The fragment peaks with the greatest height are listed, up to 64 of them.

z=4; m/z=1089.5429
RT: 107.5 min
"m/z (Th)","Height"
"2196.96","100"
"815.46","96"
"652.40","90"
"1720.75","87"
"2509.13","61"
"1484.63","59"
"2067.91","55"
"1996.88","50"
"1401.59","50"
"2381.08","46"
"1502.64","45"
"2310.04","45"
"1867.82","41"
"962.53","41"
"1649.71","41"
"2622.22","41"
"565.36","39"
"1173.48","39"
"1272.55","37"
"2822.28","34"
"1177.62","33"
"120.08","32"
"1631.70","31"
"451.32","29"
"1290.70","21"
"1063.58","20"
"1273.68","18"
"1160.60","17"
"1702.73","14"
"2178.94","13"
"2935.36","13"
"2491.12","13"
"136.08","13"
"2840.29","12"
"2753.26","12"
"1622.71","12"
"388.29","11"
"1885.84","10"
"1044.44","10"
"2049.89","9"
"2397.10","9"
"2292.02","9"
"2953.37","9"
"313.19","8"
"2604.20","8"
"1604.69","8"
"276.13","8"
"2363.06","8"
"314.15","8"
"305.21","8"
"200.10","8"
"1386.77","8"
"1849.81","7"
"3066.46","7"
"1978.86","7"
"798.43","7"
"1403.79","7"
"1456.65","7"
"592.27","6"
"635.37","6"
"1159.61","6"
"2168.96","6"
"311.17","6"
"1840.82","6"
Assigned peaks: y1 = 451.32, y2 = 565.36, y3 = 652.40, y4 = 815.46, y5 = 962.53, y6 = 1063.58, y7 = 1177.62, y8 = 1290.70, y9 = 1403.79, b5 = 592.27, b9 = 1044.44, b10 = 1173.48, b11 = 1272.55, b12 = 1401.59, b13 = 1502.64, b14 = 1649.71, b15 = 1720.75, b16 = 1867.82, y3-17 = 635.37, y4-17 = 798.43, y7-18 = 1159.61, y7-17 = 1160.60, y8-17 = 1273.68, y9-17 = 1386.77, b13-18 = 1484.63, b14-18 = 1631.70, b15-18 = 1702.73, b16-18 = 1849.81, b17-17 = 1978.86, b18-17 = 2049.89, b19-17 = 2178.94, b20-17 = 2292.02, b21-17 = 2363.06, b22-17 = 2491.12, b23-17 = 2604.20, b25-17 = 2822.28, b26-17 = 2935.36, int QA = 200.10, int FQ = 276.13, int IAQ = 313.19, imm(F) = 120.08, imm(Y) = 136.08, whole tag = 305.21
Match: PEEVHHGEEEVETFAFQAEIAQLMSLIINTFYSNK[+304.2071]
Probability: 0.75
Alternative assignments: EPEVHHGEEEVETFAFQAEIAQLMSLIINTFYSNK[+304.2071] (prob. 0.20)
These differ by one swap of neighbours.
Precursor neutral mass: 4354.142 Da

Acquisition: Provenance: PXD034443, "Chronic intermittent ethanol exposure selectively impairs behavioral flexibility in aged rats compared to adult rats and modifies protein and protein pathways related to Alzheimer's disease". Derived from Rattus norvegicus. Sample conditions: material: hippocampus; time: young adult (8 weeks old at start); tmt mix: ethanol gavage and water gavage rats; fraction: 19. The enzyme used for digestion was trypsin. Instrument | Q Exactive HF.